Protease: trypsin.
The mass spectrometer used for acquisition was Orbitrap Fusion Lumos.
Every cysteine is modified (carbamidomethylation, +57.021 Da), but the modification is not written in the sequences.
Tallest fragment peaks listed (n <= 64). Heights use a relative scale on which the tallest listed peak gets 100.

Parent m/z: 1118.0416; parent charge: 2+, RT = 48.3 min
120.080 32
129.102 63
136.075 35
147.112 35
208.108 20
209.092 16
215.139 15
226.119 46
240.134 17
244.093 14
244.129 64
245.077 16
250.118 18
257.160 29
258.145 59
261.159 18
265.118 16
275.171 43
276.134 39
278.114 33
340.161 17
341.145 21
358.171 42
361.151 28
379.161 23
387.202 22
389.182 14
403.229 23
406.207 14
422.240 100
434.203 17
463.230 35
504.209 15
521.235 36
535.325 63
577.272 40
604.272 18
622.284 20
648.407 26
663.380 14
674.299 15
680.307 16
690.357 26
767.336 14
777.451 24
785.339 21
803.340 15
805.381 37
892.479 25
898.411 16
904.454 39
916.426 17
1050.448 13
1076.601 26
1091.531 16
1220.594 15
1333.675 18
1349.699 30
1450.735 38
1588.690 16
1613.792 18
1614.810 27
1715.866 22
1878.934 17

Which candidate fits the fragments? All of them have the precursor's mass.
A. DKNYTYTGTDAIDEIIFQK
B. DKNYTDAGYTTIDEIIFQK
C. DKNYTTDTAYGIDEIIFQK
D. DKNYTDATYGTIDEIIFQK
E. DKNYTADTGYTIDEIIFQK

A, DKNYTYTGTDAIDEIIFQK. Matched fragment ions of the b and y series: 16 for A, 12 for B, 12 for C, 12 for D and 12 for E.

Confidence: 0.99
Ions assigned:
* 422.240 = y3
* 244.129 = b2
* 535.325 = y4
* 129.102 = y1-18
* 258.145 = y2-17
* 226.119 = b2-18
* 275.171 = y2
* 358.171 = b3
* 276.134 = int. FQ
* 1450.735 = y13
* 521.235 = b4
* 147.112 = y1
* 136.075 = immonium Y
* 278.114 = int. NY
* 120.080 = immonium F
* 1349.699 = y12
* 257.160 = y2-18
* 361.151 = int. NYT-18
* 1076.601 = y9
* 648.407 = y5
* 892.479 = y7
* 777.451 = y6
* 379.161 = int. NYT
* 341.145 = b3-17
* 785.339 = b6
* 622.284 = b5
* 261.159 = int. IF
* 604.272 = b5-18
* 1613.792 = y14
* 250.118 = int. NY-28
* 340.161 = b3-18
* 265.118 = int. YT
* 245.077 = int. DE
* 504.209 = b4-17
* 767.336 = b6-18
* 406.207 = int. KNY